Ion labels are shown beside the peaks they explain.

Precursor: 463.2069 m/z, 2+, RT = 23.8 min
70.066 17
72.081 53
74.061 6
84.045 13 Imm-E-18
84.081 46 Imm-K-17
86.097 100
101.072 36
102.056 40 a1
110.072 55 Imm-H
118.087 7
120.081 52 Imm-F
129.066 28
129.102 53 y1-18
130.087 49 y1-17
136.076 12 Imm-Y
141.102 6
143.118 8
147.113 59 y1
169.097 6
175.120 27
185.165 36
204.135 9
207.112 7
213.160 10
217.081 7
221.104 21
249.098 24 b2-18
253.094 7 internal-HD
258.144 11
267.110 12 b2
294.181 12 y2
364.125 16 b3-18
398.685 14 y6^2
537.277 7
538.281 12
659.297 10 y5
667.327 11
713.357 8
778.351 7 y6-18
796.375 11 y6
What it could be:
* EHDYSFK	95%
Elemental formula: C42H56N10O14
Calculated mass: 924.3977 Da
Precursor error: +1.6 ppm
Intensity explained: 53%
Cleavages seen: 4 of 6
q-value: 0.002
Protein: Inositol-3-phosphate synthase (inos-1, G5ED01)
Order not shown by the fragments: D3-S5

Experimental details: The study's record names Caenorhabditis elegans and Homo sapiens. Protein cleavage by trypsin. Precursors were fragmented using HCD; instrument: Q Exactive HF.